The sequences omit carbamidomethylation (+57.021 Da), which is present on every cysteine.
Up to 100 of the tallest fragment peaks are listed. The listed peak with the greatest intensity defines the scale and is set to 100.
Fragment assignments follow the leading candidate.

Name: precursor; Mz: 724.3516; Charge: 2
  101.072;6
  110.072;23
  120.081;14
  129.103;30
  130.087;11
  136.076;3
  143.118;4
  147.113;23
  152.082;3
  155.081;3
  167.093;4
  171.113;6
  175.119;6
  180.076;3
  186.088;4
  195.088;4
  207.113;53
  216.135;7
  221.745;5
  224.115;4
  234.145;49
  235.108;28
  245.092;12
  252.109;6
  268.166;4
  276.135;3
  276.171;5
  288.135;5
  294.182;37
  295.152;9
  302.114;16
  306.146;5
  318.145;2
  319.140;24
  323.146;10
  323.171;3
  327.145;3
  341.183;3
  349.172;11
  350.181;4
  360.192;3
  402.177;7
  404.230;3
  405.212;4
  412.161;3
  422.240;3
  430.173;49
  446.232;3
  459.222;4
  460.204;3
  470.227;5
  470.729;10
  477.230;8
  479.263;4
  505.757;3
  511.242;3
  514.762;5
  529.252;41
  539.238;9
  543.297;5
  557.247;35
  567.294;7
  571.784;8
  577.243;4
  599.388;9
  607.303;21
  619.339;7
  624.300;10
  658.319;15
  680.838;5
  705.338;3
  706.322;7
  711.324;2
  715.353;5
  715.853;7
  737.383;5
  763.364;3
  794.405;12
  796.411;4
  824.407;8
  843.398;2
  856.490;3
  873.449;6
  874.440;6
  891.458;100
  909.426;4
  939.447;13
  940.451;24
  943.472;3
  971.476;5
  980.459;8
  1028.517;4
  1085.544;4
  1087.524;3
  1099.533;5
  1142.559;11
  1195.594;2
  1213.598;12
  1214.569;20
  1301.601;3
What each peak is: 147.113 y1+ +K | 234.145 y2+ +S | 349.172 y3+ +D | 477.230 y4+ +Q | 624.300 y5+ +F | 737.383 y6+ +L | 794.405 y7+ +G | 891.458 y8+ +P | 446.232 y8++ | 1028.517 y9+ +H | 514.762 y9++ | 1085.544 y10+ +G | 1142.559 y11+ +G | 571.784 y11++ | 1213.598 y12+ +A | 607.303 y12++ | 680.838 y13++ +F | 235.108 b2+ +SF | 306.146 b3+ +A | 557.247 b6+ +GGH | 711.324 b8+ +PG | 824.407 b9+ +L | 971.476 b10+ +F | 1099.533 b11+ +Q | 1214.569 b12+ +D | 1301.601 b13+ +S | 129.103 y1-H2O+ | 130.087 y1-NH3+ | 216.135 y2-H2O+ | 459.222 y4-H2O+ | 460.204 y4-NH3+ | 873.449 y8-H2O+ | 874.440 y8-NH3+ | 505.757 y9-H2O++ | 1195.594 y12-H2O+ | 288.135 b3-H2O+ | 402.177 b5-H2O+ | 539.238 b6-H2O+ | 207.113 a2+ | 529.252 a6+ | 796.411 a9+ | 715.353 prec-H2O++ | 143.118 internal-GL-CO | 155.081 internal-PG | 167.093 internal-GH-CO | 171.113 internal-GL | 186.088 internal-AGG | 195.088 internal-GH | 252.109 internal-GGH | 268.166 internal-PGL | 276.135 internal-FQ | 323.146 internal-AGGH | 543.297 internal-PGLFQ | 658.319 internal-PGLFQD | 101.072 imm. Q | 110.072 imm. H | 120.081 imm. F | 715.853 prec-H2O++ iso1
Peptide matches:
1) SFAGGHPGLFQDSK: 0.99
Modifications: none; Elemental formula: C65H94N18O20; Calculated mass: 1446.6892 Da; Precursor error: -0.4 ppm; Matched intensity: 68%; Neutral mass: 1446.689 Da

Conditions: The sample is from Homo sapiens. Recorded for this sample: material: bladder tissue; method: LC-MS/MS, Q Exactive HF. Acquired with HCD fragmentation.